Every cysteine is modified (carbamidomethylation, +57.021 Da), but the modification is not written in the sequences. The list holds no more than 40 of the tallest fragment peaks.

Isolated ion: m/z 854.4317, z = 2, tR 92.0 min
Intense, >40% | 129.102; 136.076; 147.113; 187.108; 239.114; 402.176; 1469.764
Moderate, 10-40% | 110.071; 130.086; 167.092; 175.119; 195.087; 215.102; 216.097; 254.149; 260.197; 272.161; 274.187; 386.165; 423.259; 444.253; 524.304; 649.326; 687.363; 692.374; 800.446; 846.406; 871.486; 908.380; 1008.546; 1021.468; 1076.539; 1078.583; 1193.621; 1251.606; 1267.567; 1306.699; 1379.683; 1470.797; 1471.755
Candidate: THYLDTTALTFPATR
Conf.: 0.90
Formula: C77H118N20O24; Error: -8.2 ppm; Matched intensity: 39%; Protein match: Adapter molecule Crk (DPMN_008509, A0A9D4MV96); Observed mass: 1706.849 Da
Peak identities: 239.11 b2 | 402.18 b3 | 136.08 immonium Y | 1469.76 y13 | 1193.62 y11 | 1306.70 y12 | 110.07 immonium H | 175.12 y1 | 1078.58 y10 | 444.25 y4 | 692.37 y6

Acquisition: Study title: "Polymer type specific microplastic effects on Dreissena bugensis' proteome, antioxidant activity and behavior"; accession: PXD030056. The sample derives from Dreissena rostriformis bugensis. Experimental condition: material: digestive gland. Peptides were produced with trypsin as the protease. What were the spectra measured on? Q Exactive HF-X.